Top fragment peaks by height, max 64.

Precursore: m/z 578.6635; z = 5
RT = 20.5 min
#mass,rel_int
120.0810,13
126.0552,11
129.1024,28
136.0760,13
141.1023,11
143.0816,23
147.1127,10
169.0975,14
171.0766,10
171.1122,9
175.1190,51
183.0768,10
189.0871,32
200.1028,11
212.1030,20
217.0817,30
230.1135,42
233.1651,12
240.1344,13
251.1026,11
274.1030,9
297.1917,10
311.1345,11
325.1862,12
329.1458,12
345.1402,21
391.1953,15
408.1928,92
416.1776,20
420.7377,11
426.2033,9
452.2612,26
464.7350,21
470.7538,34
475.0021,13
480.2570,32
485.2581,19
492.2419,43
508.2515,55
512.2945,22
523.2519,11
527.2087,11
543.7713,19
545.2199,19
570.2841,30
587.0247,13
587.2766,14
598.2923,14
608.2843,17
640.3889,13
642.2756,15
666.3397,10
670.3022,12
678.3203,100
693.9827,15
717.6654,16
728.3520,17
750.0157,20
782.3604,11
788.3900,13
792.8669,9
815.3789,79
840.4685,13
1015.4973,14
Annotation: [(175.1190, "y1"), (512.2945, "y4"), (640.3889, "y5"), (840.4685, "y7"), (420.7377, "y7²⁺"), (485.2581, "y8²⁺"), (728.3520, "y13²⁺"), (792.8669, "y14²⁺"), (608.2843, "y16³⁺"), (670.3022, "y18³⁺"), (693.9827, "y19³⁺"), (717.6654, "y20³⁺"), (750.0157, "y21³⁺"), (782.3604, "y22³⁺"), (217.0817, "b2"), (345.1402, "b3"), (416.1776, "b4"), (545.2199, "b5"), (642.2756, "b6"), (598.2923, "y10-NH3²⁺"), (527.2087, "b5-H2O"), (189.0871, "a2"), (240.1344, "int(PAA)"), (311.1345, "int(EQA-H2O)"), (329.1458, "int(EQA)"), (523.2519, "int(PPAAAD)")]
Candidate: SEQAEPPAAADTHEAGDQN[Deamidated]EAEKSHLR (90%)
Molecular formula: C117H181N37O49
Monoisotopic mass: 2888.2809 Da
Share of listed intensity explained: 33%
Backbone bonds with an ion: 16 of 26
From protein: Na(+)/H(+) exchange regulatory cofactor NHE-RF1 (Nherf1, P70441)
Taxon: Mus musculus
Observed mass: 2888.281 Da

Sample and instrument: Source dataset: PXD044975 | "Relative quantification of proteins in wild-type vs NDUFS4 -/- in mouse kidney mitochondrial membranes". Taxon: Mus musculus. Recorded for this sample: material: kidney mitochondrial membranes; genotype: wild type; health: healthy; time: age 4-5 weeks. For digestion, trypsin was used. Instrument: Q Exactive HF; fragmentation: HCD.